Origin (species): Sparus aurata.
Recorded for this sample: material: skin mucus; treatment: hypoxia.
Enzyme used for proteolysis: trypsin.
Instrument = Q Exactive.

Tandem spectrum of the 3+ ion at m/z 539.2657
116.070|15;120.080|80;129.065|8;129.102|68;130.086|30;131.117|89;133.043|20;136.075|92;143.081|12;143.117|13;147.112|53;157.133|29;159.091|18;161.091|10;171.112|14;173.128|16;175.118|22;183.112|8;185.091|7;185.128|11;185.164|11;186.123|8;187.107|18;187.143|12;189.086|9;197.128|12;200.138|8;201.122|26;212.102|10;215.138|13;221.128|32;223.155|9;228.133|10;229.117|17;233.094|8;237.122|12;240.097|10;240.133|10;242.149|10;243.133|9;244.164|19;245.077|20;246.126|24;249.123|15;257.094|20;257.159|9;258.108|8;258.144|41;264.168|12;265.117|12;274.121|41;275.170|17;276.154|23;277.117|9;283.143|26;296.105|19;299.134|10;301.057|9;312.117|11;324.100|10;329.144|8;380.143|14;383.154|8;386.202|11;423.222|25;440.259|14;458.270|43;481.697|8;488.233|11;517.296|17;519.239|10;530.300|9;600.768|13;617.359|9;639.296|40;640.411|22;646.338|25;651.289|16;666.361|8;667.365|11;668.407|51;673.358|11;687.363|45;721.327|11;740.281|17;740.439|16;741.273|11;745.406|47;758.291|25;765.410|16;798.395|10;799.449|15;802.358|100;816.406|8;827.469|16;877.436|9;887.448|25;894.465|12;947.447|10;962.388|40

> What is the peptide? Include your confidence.
1. QEAAENDIVELEQK: 99%

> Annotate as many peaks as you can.
y1-H2O 129.102, y1-NH3 130.086, y1 147.112, b2-H2O 240.097, y2-H2O 257.159, b2 258.108, y2-NH3 258.144, y2 275.170, b3-NH3 312.117, b3 329.144, b4-NH3 383.154, y3-H2O 386.202, y4 517.296, y5 646.338, b7-H2O 740.281, b7-NH3 741.273, y6 745.406, b7 758.291
Probably co-isolated: LC(+57.02)YTDFEK (2+, m/z 538.24): b2 274.121, y2 276.154, y3 423.222, y5 639.296, y6 802.358, y7 962.388